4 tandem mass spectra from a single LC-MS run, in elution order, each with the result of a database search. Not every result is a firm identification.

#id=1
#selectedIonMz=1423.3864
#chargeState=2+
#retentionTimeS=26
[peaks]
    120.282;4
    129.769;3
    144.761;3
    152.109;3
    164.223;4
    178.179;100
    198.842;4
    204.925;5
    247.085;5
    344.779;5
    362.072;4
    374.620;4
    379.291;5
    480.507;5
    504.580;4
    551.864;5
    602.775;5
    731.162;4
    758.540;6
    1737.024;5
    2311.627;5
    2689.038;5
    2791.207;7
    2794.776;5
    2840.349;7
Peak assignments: -
Candidates: unassigned

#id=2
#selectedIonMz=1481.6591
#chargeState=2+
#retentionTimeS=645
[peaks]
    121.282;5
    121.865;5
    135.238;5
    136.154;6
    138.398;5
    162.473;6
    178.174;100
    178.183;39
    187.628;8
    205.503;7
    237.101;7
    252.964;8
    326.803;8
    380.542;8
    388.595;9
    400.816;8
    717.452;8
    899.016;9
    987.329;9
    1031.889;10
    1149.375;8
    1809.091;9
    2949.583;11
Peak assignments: -
Candidates: none found

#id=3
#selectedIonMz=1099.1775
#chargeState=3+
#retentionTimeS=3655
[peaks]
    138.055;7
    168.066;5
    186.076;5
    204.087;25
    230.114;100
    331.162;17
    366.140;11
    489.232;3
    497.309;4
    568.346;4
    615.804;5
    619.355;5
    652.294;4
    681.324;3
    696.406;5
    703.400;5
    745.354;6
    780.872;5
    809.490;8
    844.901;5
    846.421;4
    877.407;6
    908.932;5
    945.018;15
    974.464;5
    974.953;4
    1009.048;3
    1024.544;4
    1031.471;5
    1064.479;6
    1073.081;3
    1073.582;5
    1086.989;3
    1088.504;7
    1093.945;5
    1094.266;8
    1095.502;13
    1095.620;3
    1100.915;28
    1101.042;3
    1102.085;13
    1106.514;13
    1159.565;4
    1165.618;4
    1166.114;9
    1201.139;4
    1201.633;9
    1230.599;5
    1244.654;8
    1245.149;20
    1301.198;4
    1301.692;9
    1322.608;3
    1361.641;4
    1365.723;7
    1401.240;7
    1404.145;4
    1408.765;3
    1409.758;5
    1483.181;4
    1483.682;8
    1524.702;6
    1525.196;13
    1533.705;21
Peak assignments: -
Candidates: unidentified
Some peaks fit a peptide that may have been co-isolated: ILAAQAQLSAQGGAQPSVEAPAPPRPTATQLTR/3 at m/z 1099.60, with 497.309 -> b(5), 568.346 -> b(6), 696.406 -> b(7), 809.490 -> b(8), 1095.620 -> b(11)

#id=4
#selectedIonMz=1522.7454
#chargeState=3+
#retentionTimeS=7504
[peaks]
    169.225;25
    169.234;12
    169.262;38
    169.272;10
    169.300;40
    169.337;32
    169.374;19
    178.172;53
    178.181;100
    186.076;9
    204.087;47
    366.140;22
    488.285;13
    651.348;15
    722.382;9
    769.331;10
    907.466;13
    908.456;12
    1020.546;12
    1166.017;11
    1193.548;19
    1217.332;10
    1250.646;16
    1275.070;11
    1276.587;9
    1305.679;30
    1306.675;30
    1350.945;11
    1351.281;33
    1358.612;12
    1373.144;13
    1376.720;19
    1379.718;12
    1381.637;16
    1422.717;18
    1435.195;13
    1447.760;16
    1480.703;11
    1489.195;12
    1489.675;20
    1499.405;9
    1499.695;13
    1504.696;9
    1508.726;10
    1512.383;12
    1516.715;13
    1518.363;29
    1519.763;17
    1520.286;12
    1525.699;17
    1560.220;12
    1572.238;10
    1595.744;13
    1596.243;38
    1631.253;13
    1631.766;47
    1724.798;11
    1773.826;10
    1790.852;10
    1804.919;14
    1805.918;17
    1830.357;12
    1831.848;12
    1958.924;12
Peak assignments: -
Candidates: unknown

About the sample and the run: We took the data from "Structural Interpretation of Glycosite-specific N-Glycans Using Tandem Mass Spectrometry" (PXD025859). Conditions of this sample: organism: Mus musculus; material: brain; treatment: untreated; extract: MAX glycopeptide enrichment. Proteins were cut into peptides with trypsin. The instrument in this experiment was Orbitrap Fusion Lumos; ions were fragmented by HCD.